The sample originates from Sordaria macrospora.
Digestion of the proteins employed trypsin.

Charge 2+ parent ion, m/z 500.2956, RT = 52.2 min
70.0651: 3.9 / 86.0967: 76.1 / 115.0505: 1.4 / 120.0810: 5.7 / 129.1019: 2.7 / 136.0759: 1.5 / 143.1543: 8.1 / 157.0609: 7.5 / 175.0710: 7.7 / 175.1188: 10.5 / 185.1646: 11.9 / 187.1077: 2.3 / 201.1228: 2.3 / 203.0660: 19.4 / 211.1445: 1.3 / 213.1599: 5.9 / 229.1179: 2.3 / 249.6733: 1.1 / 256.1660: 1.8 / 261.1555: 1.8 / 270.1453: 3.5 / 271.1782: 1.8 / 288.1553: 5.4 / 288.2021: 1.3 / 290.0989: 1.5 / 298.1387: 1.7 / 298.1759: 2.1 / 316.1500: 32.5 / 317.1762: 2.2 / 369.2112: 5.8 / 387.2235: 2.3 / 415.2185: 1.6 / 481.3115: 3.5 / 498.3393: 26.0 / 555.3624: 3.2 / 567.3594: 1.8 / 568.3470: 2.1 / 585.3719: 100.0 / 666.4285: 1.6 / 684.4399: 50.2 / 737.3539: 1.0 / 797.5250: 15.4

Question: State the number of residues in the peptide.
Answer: Residues: 9.

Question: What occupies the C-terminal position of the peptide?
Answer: Arginine (R)

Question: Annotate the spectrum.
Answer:
y1 +R 175.1188
y2 +L 288.2021
y4 +PL 498.3393
y4^2 249.6733
y5 +S 585.3719
y6 +V 684.4399
y7 +L 797.5250
b2 +SD 203.0660
b3 +L 316.1500
b4 +V 415.2185
y2-17 271.1782
y4-17 481.3115
y5-18 567.3594
y5-17 568.3470
y6-18 666.4285
b3-18 298.1387
a2 175.0710
a3 288.1553
a4 387.2235
int. LV-28 185.1646
int. VS 187.1077
int. DL-28 201.1228
int. PL 211.1445
int. LV 213.1599
int. DL 229.1179
int. SPL 298.1759
immonium P 70.0651
immonium L/I 86.0967

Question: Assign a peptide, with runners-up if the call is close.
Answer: SDLVSPLLR
Confidence: very strong, 99%

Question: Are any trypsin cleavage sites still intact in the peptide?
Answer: Missed cleavages: none.

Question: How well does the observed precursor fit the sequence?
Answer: Compared with the calculated m/z (500.2953), the error amounts to +0.6 ppm.